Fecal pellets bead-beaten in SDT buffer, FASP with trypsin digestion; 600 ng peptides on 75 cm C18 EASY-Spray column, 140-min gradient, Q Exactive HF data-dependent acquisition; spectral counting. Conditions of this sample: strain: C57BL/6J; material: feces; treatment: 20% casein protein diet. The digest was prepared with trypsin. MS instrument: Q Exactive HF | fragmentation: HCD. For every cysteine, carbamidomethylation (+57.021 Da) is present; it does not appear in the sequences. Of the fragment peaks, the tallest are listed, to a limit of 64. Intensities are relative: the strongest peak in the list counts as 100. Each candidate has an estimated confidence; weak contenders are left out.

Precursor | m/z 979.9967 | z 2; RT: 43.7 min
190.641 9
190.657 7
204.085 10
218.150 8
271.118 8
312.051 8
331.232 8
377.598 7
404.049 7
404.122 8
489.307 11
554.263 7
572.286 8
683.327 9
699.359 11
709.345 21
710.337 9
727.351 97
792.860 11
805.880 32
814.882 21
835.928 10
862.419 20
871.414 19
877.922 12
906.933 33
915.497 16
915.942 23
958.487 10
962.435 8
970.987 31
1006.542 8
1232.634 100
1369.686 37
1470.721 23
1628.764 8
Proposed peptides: {"KCTVTHPESDTLTGTIAK": "99%"}
PTMs: only the fixed ones
Calculated mass: 1957.9779 Da
Precursor error: +0.5 ppm
Bond coverage: 10 of 17
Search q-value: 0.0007
Order taken from the database: T3-V4, P7-E8, S9-T13, G14-T15
Peak identities: y12+ at 1232.634 | b6+ at 727.351 | y13+ at 1369.686 | b17++ at 906.933 | b15-H2O++ at 805.880 | p-H2O++ at 970.987 | y17++ at 915.942 | y14+ at 1470.721 | b15++ at 814.882 | b6-H2O+ at 709.345 | b16-H2O++ at 862.419 | b16++ at 871.414 | y5+ at 489.307 | a6+ at 699.359 | y16++ at 835.928 | b6-NH3+ at 710.337 | b15+ at 1628.764 | y2+ at 218.150 | y3+ at 331.232 | y10+ at 1006.542 | b2-H2O+ at 271.118 | b5-H2O+ at 572.286